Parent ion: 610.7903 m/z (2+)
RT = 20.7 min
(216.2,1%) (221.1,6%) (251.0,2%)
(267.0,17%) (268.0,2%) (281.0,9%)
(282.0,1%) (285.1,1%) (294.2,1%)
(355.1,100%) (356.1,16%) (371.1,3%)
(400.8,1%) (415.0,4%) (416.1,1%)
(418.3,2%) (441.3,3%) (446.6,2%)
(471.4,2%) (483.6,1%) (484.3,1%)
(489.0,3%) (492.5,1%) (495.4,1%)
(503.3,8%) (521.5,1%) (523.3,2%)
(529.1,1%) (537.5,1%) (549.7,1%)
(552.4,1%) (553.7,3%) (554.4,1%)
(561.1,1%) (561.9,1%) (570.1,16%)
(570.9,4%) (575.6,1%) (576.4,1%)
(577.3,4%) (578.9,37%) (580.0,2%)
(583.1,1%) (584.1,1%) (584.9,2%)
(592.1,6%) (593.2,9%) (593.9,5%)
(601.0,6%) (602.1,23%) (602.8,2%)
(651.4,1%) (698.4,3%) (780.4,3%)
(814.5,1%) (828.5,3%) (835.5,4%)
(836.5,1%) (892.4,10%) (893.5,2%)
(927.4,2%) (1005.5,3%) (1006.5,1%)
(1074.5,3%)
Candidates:
#1 NTLGHQEFM(ox)K, 0.99
PTMs: oxidation on M9
Molecular formula: C52H81N15O17S
Precursor error: +0.4 ppm
Intensity explained: 23%
Cleavages seen: 8 of 9
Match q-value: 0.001
Precursor neutral mass: 1219.566 Da
Ions assigned:
(216.2,1%)[?] (221.1,6%)[?] (251.0,2%)[?]
(267.0,17%)[?] (268.0,2%)[?] (281.0,9%)[?]
(282.0,1%)[?] (285.1,1%)[?] (294.2,1%)[?]
(355.1,100%)[?] (356.1,16%)[?] (371.1,3%)[?]
(400.8,1%)[?] (415.0,4%)[?] (416.1,1%)[?]
(418.3,2%)[?] (441.3,3%)[y3] (446.6,2%)[?]
(471.4,2%)[?] (483.6,1%)[?] (484.3,1%)[?]
(489.0,3%)[?] (492.5,1%)[?] (495.4,1%)[?]
(503.3,8%)[y8++] (521.5,1%)[?] (523.3,2%)[?]
(529.1,1%)[?] (537.5,1%)[?] (549.7,1%)[?]
(552.4,1%)[?] (553.7,3%)[y9++] (554.4,1%)[?]
(561.1,1%)[?] (561.9,1%)[?] (570.1,16%)[y4]
(570.9,4%)[?] (575.6,1%)[?] (576.4,1%)[?]
(577.3,4%)[?] (578.9,37%)[?] (580.0,2%)[?]
(583.1,1%)[?] (584.1,1%)[?] (584.9,2%)[?]
(592.1,6%)[?] (593.2,9%)[?] (593.9,5%)[?]
(601.0,6%)[?] (602.1,23%)[precursor-H2O++] (602.8,2%)[?]
(651.4,1%)[?] (698.4,3%)[y5] (780.4,3%)[b7]
(814.5,1%)[?] (828.5,3%)[?] (835.5,4%)[y6]
(836.5,1%)[y6 M+1] (892.4,10%)[y7] (893.5,2%)[y7 M+1]
(927.4,2%)[?] (1005.5,3%)[y8] (1006.5,1%)[y8 M+1]
(1074.5,3%)[b9]

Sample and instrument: Digestion was done with trypsin. The mass spectrometer used was LTQ Orbitrap Velos, with CID as the fragmentation method. Fragment tolerance: 0.5 m/z.